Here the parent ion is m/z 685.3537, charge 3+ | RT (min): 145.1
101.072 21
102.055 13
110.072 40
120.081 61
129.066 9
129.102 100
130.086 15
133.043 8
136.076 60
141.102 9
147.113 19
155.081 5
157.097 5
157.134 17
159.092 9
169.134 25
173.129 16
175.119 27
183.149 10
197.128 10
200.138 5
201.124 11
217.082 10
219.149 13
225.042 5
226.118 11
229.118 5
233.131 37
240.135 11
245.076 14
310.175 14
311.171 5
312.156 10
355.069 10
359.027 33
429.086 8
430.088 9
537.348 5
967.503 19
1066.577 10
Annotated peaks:
| m/z | ion |
|---|---|
| 101.07 | immonium Q |
| 102.06 | immonium E |
| 129.10 | y1-H2O+ |
| 130.09 | y1-NH3+ |
| 136.08 | immonium Y |
| 147.11 | y1+ |
| 197.13 | b2-CH4SO+ |
| 233.13 | a2+ |
| 310.18 | y2+ |
| 311.17 | y5-NH3++ |
| 312.16 | b3-CH4SO+ |
| 967.50 | y8+ |
| 1066.58 | y9+ |
Interpretation: M(ox)IDELNKQVSELSQLYK (good, 90%)
Modifications: oxidation on M1
Molecular formula: C89H148N22O31S
Intensity explained: 46%
Cleavages seen: 4 of 16
Source protein: Ankycorbin (RAI14, Q9P0K7)
Residues: 637-653
Stretches of unproven order: M1-Q8, S10-L15

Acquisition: This one is from Homo sapiens. Conditions of this sample: material: primary fibroblasts; treatment: untreated control; extract: nuclear protein fraction; method: LC-MS/MS Q Exactive, data-dependent, label-free. Enzyme used for proteolysis: trypsin. Fragmentation by HCD.